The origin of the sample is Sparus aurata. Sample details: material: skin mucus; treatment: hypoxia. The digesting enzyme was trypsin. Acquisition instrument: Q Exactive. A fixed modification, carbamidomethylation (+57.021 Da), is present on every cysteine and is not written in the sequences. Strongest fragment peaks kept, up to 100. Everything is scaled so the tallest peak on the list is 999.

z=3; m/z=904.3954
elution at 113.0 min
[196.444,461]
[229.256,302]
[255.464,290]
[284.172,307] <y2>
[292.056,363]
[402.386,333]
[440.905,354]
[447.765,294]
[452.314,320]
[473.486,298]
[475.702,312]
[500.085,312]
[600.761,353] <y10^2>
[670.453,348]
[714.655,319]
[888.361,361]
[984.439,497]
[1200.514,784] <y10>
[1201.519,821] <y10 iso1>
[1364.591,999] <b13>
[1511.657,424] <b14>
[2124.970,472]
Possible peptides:
1. (ac)-ADVLDLHEAGGEDFPMDEDESIHK, 60%
Precursor neutral mass: 2710.164 Da